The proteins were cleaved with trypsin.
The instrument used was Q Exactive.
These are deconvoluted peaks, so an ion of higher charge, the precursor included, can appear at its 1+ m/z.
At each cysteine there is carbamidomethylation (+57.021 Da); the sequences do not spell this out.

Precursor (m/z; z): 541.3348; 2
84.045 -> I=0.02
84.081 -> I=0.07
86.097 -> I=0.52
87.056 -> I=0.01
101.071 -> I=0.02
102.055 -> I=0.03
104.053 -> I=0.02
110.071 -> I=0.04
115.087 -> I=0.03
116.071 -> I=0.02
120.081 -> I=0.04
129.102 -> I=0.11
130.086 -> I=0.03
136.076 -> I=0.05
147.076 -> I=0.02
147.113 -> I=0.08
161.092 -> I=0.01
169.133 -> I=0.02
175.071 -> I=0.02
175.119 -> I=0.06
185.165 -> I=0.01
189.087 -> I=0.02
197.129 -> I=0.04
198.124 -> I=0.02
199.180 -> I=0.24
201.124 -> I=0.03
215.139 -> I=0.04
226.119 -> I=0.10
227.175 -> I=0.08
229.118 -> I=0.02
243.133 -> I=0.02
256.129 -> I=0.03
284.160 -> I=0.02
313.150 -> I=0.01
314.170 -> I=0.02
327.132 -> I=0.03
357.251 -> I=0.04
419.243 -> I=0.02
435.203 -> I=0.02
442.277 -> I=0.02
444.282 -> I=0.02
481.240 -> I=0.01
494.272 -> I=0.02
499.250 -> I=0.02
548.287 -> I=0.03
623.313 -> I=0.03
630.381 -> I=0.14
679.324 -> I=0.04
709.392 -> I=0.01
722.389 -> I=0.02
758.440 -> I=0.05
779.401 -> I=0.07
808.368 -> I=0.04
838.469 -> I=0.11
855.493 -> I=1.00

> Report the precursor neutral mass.
It comes to 1080.655 Da, via (m/z − 1.00728) × 2.

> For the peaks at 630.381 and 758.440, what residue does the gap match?
gap=128.059; residue=glutamine (Q); residue mass=128.059

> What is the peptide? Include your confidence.
LLPQSVSPLK (prob. 99%)

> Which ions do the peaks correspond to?
m/z 84.045: Q-NH3 immonium
m/z 84.081: K-NH3 immonium
m/z 86.097: L/I immonium
m/z 101.071: Q immonium
m/z 129.102: y1-H2O
m/z 130.086: y1-NH3
m/z 147.113: y1
m/z 198.124: int. PQ-CO
m/z 199.180: a2
m/z 226.119: int. PQ
m/z 227.175: b2
m/z 284.160: int. VSP
m/z 313.150: int. PQS
m/z 357.251: y3
m/z 419.243: y8-H2O^2+
m/z 444.282: y4
m/z 499.250: int. PQSVS
m/z 630.381: y6
m/z 758.440: y7
m/z 838.469: y8-NH3
m/z 855.493: y8

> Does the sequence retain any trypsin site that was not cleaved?
Zero missed sites.

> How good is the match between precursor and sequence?
Theoretical m/z 541.3344; mass error +0.7 ppm.

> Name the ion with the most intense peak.
m/z 855.493 is identified as y8, representing the last 8 residues (PQSVSPLK), charge 1+.

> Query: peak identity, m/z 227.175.
m/z 227.175 represents b2, namely the first 2 residues (LL), charge 1+.